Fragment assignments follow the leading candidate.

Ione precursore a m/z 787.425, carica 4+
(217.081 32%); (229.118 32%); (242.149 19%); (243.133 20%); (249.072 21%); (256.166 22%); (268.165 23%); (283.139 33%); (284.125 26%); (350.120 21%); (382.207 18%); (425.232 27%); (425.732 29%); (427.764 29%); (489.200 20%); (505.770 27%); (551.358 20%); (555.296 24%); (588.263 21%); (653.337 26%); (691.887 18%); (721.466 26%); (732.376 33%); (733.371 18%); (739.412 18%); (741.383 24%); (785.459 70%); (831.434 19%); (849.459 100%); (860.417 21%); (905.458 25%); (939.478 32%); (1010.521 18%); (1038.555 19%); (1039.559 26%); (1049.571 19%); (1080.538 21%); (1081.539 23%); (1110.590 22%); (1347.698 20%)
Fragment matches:
mz,ion
653.337,y5
849.459,y7
425.232,y7++
1049.571,y9
785.459,y7-CH4SO
425.732,y7++ 13C
Assignment: IVPADKLVDEAVAAAETIAGYSLPVVM(+15.99)M(+15.99)IK
P(correct): 0.60
Could also be: something else - 0.40
Neutral mass: 3145.671 Da

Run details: Source organism: Cupriavidus metallidurans CH34. The protease used was trypsin. MS2 spectra: HCD, acquired on Orbitrap Exploris 480.